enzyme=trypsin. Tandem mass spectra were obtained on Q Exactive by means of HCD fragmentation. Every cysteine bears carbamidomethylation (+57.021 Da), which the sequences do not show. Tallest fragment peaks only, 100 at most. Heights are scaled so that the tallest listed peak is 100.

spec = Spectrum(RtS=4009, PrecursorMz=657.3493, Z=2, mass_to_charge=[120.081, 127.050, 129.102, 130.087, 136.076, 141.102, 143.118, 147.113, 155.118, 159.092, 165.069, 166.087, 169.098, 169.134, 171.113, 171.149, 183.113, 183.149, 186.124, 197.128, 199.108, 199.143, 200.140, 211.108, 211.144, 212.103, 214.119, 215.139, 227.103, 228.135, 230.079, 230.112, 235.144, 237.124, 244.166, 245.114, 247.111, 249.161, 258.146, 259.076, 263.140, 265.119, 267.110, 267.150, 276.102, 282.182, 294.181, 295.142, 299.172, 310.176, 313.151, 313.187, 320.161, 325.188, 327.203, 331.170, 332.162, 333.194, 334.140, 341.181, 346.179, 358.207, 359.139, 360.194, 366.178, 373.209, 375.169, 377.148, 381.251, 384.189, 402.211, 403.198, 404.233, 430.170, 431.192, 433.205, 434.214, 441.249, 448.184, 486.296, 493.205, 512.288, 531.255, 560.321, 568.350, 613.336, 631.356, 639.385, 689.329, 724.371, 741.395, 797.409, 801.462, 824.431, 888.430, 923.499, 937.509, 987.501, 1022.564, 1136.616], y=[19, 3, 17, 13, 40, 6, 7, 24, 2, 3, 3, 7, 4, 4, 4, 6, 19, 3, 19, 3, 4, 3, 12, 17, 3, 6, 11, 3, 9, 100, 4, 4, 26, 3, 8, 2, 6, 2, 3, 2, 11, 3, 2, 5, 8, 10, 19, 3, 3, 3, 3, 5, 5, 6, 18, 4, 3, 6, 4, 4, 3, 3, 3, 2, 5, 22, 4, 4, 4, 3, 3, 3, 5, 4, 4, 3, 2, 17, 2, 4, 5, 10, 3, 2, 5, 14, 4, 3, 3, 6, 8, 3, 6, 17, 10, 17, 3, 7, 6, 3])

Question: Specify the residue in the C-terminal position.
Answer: Residue: lysine (K).

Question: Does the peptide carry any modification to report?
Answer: Yes. To report: oxidation on M5.

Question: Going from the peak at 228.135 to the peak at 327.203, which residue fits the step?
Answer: Subtraction gives 99.068, which matches the residue mass of valine (V) (99.068).

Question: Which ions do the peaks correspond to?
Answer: {"228.135": "b2", "147.113": "y1", "294.181": "y2", "120.081": "imm. F", "327.203": "b3", "824.431": "y7-CH4SO", "211.108": "b2-NH3", "923.499": "y8-CH4SO", "441.249": "y3", "129.102": "y1-H2O", "613.336": "y5", "130.087": "y1-NH3", "200.140": "a2", "512.288": "y4", "888.430": "y7", "741.395": "y6", "987.501": "y8", "724.371": "y6-NH3", "1022.564": "y9-CH4SO", "320.161": "int. TAF", "313.187": "int. NVV", "377.148": "int. M(ox)QT", "375.169": "int. VM(ox)Q", "1136.616": "y10-CH4SO", "359.139": "int. M(ox)QT-H2O", "310.176": "b3-NH3", "346.179": "int. VVM(ox)", "448.184": "int. M(ox)QTA"}

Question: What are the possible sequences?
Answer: INVVM(ox)QTAFFK 99%

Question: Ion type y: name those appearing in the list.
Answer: y1, y2, y3, y4, y5, y6, y7 and y8.

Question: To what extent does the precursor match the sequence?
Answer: With a calculated m/z of 657.3497, the error comes to -0.7 ppm.

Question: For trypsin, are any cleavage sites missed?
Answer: Missed sites: 0.

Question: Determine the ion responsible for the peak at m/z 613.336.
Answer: Peak m/z 613.336 -> y5: the last 5 residues (TAFFK), charge 1+.